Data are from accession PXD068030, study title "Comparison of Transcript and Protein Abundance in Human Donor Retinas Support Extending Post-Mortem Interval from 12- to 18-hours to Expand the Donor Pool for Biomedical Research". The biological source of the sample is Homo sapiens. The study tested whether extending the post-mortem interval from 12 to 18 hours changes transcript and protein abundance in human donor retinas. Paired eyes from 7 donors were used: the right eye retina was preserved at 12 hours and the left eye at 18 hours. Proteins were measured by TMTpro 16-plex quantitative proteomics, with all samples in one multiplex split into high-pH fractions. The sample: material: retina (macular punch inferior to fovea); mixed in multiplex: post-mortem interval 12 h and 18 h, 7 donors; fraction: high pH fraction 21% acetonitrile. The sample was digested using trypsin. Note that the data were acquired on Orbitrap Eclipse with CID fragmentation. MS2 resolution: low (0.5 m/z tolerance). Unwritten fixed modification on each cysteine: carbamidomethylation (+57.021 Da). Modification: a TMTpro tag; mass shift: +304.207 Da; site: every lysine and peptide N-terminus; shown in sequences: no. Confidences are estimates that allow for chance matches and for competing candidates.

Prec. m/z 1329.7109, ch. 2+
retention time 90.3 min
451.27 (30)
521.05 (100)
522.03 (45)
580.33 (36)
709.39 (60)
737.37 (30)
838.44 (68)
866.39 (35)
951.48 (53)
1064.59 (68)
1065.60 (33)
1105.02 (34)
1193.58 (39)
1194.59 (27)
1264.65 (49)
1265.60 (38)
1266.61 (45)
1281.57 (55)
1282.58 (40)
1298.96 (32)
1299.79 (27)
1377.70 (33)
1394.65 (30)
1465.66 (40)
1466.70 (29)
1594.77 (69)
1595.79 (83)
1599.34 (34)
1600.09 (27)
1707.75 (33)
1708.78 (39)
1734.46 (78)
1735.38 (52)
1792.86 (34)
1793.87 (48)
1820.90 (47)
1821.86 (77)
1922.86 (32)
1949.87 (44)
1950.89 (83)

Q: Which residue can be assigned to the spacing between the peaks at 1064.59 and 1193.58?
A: Between the peaks lies a gap of 128.99, matching glutamate (E), for which the residue mass is 129.04.

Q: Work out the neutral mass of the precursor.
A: 2657.407 Da = 2 × (m/z − 1.00728).

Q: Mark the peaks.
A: 1595.79 b11 M+1 | 1594.77 b11 | 1064.59 y6 | 838.44 y4 | 709.39 y3 or a3 | 1281.57 b8 | 951.48 y5 | 1264.65 y8 | 1820.90 b13 | 1949.87 b14 | 1465.66 b10 | 1282.58 b8 M+1 | 1708.78 b12 M+1 | 1193.58 y7 | 1265.60 y8 M+1 | 580.33 y2 or a2 | 866.39 b4 | 1792.86 y13 | 1377.70 y9 | 1707.75 b12 | 1065.60 y6 M+1 | 451.27 y1 | 1394.65 b9 | 737.37 b3 | 1466.70 b10 M+1 | 1194.59 y7 M+1

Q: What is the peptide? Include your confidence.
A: {"RFEETGQELAELLEEEK": "confident, 99%"}

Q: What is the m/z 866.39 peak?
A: Ion: b4. m/z: 866.39. Corresponds to the first 4 residues (RFEE), charge 1+.